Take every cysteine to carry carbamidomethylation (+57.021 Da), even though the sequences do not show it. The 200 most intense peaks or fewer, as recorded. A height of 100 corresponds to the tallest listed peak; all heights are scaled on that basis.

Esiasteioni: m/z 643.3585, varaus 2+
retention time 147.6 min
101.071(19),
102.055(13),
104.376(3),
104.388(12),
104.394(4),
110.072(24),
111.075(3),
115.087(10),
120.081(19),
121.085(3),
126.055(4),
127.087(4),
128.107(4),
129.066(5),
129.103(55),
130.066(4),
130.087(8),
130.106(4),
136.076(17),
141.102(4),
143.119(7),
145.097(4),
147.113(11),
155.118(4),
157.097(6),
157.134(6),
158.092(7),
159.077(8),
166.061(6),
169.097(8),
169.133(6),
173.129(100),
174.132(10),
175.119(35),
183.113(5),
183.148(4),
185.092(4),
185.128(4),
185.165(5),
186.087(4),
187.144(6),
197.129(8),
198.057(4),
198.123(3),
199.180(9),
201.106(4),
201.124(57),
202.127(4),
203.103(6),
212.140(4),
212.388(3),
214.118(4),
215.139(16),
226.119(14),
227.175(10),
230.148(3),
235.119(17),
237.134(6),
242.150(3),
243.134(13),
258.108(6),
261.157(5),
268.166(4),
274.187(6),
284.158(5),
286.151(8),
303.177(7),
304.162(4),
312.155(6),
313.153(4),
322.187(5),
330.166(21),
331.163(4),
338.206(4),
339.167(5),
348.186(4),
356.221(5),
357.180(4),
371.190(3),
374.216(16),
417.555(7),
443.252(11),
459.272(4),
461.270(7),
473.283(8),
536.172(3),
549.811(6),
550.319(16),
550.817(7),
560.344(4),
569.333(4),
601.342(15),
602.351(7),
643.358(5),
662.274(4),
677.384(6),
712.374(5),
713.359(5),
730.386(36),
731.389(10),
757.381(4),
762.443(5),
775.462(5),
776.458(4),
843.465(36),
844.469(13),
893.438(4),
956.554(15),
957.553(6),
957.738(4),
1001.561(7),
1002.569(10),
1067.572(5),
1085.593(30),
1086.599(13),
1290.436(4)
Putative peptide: TVELLEQVAQR
Confidence in the match: 0.99
Could also be: none
Mods: none
Formula: C55H96N16O19
Precursor mass error: -1.0 ppm
Source protein: Isoleucine--tRNA ligase (ileS, Q7WKD5)
Residues: 502-512
Explained peaks:
101.071	Q immonium
102.055	E immonium
158.092	y1-NH3
173.129	a2
174.132	a2 isotope
175.119	y1
183.113	b2-H2O
199.180	internal LL-CO
201.124	b2
202.127	b2 isotope
215.139	internal EL-CO
227.175	internal LL
243.134	internal EL
258.108	internal EQ
286.151	y2-NH3
303.177	y2
312.155	b3-H2O
330.166	b3
338.206	internal ELL-H2O
356.221	internal ELL
357.180	y6-NH3^2
371.190	internal LEQ
374.216	y3
443.252	b4
473.283	y4
601.342	y5
602.351	y5 isotope
643.358	parent^2
712.374	y6-H2O
713.359	y6-NH3
730.386	y6
731.389	y6 isotope
843.465	y7
844.469	y7 isotope
956.554	y8
957.553	y8 isotope
1085.593	y9
1086.599	y9 isotope

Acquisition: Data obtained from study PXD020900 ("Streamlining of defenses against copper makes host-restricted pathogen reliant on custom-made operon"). Sampled organism(s): Bordetella bronchiseptica. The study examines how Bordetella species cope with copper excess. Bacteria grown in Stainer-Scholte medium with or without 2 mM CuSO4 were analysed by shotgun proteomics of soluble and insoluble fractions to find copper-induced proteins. Enzyme used for proteolysis: trypsin. The spectra were recorded on Q Exactive.